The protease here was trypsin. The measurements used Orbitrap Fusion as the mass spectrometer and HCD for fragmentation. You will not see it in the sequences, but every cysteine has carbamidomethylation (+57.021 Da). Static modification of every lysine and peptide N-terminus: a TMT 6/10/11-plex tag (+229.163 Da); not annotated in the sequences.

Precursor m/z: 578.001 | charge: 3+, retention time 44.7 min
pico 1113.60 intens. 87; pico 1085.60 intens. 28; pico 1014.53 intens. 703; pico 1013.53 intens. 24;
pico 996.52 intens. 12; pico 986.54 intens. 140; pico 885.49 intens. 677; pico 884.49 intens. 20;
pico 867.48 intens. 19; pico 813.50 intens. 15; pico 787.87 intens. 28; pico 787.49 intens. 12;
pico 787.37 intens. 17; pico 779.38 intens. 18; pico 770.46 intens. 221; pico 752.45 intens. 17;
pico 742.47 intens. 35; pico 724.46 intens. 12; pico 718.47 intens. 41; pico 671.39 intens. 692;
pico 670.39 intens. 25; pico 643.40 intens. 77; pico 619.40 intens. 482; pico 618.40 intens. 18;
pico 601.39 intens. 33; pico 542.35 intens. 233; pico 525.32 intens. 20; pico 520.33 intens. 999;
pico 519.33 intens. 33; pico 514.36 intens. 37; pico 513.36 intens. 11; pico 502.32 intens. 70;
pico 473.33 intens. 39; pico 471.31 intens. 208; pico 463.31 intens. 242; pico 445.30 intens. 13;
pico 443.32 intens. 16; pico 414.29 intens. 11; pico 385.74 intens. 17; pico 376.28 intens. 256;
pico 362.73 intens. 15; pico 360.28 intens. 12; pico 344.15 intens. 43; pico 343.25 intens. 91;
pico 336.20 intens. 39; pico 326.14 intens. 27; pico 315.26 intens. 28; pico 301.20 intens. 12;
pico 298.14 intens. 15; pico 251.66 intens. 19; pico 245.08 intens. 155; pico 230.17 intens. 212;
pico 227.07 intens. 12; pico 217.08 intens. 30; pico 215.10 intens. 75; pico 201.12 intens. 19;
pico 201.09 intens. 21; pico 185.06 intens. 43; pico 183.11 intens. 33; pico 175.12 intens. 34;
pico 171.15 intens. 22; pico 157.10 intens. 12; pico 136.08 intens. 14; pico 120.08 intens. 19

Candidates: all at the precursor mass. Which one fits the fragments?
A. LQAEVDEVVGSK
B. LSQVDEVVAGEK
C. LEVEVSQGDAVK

Candidate A: LQAEVDEVVGSK. The counts of b and y ions that match are 13 for A, 2 for B and 2 for C.

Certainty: 99%
Interpreted peaks: 376.28: y1 +K, 463.31: y2 +S, 520.33: y3 +G, 619.40: y4 +V, 718.47: y5 +V, 343.25: b1 +L, 471.31: b2 +Q, 542.35: b3 +A, 671.39: b4 +E, 770.46: b5 +V, 885.49: b6 +D, 1014.53: b7 +E, 1113.60: b8 +V, 445.30: y2-H2O, 502.32: y3-H2O, 251.66: y3-H2O++, 601.39: y4-H2O, 301.20: y4-H2O++, 525.32: b3-NH3, 752.45: b5-H2O, 867.48: b6-H2O, 996.52: b7-H2O, 315.26: a1, 443.32: a2, 514.36: a3, 643.40: a4, 742.47: a5, 986.54: a7, 1085.60: a8, 157.10: internal VG, 201.09: internal AE, 215.10: internal VD, 217.08: internal DE-CO, 227.07: internal DE-H2O, 245.08: internal DE, 326.14: internal EVD-H2O, 344.15: internal EVD, 230.17: whole tag